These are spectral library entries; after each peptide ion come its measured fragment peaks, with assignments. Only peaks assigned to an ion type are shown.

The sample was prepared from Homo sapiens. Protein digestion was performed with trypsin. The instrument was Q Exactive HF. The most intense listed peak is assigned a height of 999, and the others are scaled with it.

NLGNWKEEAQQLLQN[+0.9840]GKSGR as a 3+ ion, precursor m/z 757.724
159.093|169 immonium W
175.120|387 y1
200.140|999 a2
228.135|428 b2
319.174|119 y3
365.681|133 y7-NH3++
504.292|602 y5
619.319|767 y6
649.812|124 b11++
730.357|242 y7-NH3
747.379|757 y7
843.443|115 y8-NH3
860.463|585 y8
973.550|214 y9
974.554|231 y9 13C
1014.507|126 a9
1042.503|118 b9
1043.505|120 b9 13C
1170.563|128 b10
1171.564|161 b10 13C
Confidence: 0.99

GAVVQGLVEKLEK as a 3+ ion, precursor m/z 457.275
129.066|583 b2
129.103|609 y1-H2O
130.087|353 y1-NH3
143.118|344 internal AV-CO
147.113|566 y1
171.113|179 internal AV
171.150|813 internal VV-CO
186.089|129 internal QG
199.145|210 internal VV
200.141|125 a3
228.136|871 b3
258.145|240 y2-H2O
276.157|201 y2
285.157|253 internal VQG
299.174|121 internal QGL
371.233|111 y3-H2O
373.229|182 y6++
389.242|200 y3
399.226|139 internal GLVE
470.303|106 internal LVEK
513.305|867 y9-H2O++
513.800|999 y9-NH3++
517.335|289 y4
522.309|211 y9++
571.843|242 y10++
628.371|115 y5-H2O
646.377|455 y5
745.451|556 y6
858.537|157 y7
915.555|936 y8
1026.581|185 y9-NH3
1043.617|160 y9
Confidence: 0.99

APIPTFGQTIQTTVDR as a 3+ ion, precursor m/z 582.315
120.081|999 immonium F
141.103|262 a2
169.098|495 b2
175.120|869 y1
389.216|155 y3
490.264|203 y4
591.314|424 y5
701.363|406 y6-H2O
702.352|501 y6-NH3
719.371|861 y6
812.435|211 b8
895.470|206 b9-H2O
Confidence: 0.99

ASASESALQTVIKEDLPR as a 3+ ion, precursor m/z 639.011
131.082|999 a2
141.066|421 b2-H2O
157.134|183 internal AL-CO
159.077|951 b2
173.129|102 internal TV-CO
175.120|421 y1
185.130|120 internal AL
185.166|214 internal VI-CO
189.088|141 internal SE-CO
199.072|148 internal SE-H2O
201.125|120 internal TV
212.103|689 b3-H2O
213.161|94 internal VI
217.083|273 internal SE
230.113|149 b3
242.152|224 internal LQ
255.147|132 y2-NH3
270.110|213 internal ASE-H2O
272.172|277 y2
288.121|139 internal ASE
299.137|132 b4-H2O
375.154|108 internal SASE
385.258|555 y3
500.285|237 y4
535.818|145 y9++
590.844|126 y10-H2O++
591.336|178 y10-NH3++
599.842|179 y10++
629.328|392 y5
656.388|365 y11++
691.906|270 y12++
726.914|101 y13-NH3++
735.422|624 y13++
757.423|756 y6
799.948|276 y14++
834.460|118 y15-H2O++
843.457|447 y15++
870.507|998 y7
878.981|125 y16++
969.575|501 y8
1070.624|920 y9
1181.658|172 y10-NH3
1198.682|633 y10
1311.766|229 y11
Confidence: 0.99

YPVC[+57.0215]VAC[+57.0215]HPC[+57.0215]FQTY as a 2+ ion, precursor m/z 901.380
110.072|666 immonium H
120.081|507 immonium F
133.043|234 immonium C(cam)
136.076|999 immonium Y
169.134|328 internal PV-CO
182.082|116 y1
197.129|209 internal PV
233.130|343 a2
258.094|119 internal PC[+57.0215]
261.125|389 b2
283.133|102 y2
357.161|139 internal PVC[+57.0215]
360.196|90 b3
393.182|85 y3-H2O
520.224|113 b4
533.221|108 internal PC[+57.0215]FQ
622.760|93 b10++
760.329|95 b12++
797.350|88 y6-H2O
815.349|195 y6
959.432|112 a8
987.425|238 b8
1183.475|151 y9
1282.569|86 y10
1442.576|187 y11
1541.620|132 y12
Confidence: 0.99